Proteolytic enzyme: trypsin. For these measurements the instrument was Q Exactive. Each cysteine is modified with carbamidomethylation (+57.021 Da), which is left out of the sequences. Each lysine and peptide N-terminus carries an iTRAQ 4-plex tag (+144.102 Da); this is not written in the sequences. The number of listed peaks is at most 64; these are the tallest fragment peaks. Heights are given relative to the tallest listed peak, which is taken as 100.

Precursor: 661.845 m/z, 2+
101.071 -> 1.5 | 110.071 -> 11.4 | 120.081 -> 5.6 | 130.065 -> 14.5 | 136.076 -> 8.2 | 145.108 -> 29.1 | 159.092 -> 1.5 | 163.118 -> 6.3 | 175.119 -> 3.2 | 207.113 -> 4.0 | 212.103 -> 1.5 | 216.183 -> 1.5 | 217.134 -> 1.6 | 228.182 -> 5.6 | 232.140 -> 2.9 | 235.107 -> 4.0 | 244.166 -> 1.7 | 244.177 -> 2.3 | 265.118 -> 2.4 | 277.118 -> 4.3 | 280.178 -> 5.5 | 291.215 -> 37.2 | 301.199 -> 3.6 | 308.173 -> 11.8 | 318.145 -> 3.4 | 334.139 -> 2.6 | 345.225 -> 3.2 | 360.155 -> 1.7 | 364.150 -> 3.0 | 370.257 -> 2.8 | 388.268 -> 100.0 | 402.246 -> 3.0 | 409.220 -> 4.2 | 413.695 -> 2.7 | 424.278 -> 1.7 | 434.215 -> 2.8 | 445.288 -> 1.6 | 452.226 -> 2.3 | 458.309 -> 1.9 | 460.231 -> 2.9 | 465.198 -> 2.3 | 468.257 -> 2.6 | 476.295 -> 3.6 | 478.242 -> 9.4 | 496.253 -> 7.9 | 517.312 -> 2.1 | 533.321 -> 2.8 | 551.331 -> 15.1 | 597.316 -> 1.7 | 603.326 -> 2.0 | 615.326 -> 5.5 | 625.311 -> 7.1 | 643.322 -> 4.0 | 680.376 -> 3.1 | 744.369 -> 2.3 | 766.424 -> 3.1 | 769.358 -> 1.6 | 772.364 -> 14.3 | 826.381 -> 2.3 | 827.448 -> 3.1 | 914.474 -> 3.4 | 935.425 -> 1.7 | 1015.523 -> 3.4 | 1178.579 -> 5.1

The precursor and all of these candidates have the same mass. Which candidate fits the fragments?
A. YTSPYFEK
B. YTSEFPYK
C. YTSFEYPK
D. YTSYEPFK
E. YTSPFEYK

YTSFEYPK, listed as C. Matched ions (b and y): 7 for A, 9 for B, 13 for C, 7 for D and 7 for E.

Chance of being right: 99%
Identified fragments:
120.081  F immonium
136.076  Y immonium
145.108  cleaved tag
207.113  int SF-CO
235.107  int SF
277.118  int FE
280.178  a(1)+
291.215  y(1)+
308.173  b(1)+
364.150  int SFE
370.257  y(2)-H2O+
388.268  y(2)+
409.220  b(2)+
465.198  int TSFE
468.257  a(3)+
478.242  b(3)-H2O+
496.253  b(3)+
533.321  y(3)-H2O+
551.331  y(3)+
615.326  a(4)+
625.311  b(4)-H2O+
643.322  b(4)+
680.376  y(4)+
744.369  a(5)+
772.364  b(5)+
827.448  y(5)+
914.474  y(6)+
935.425  b(6)+
1015.523  y(7)+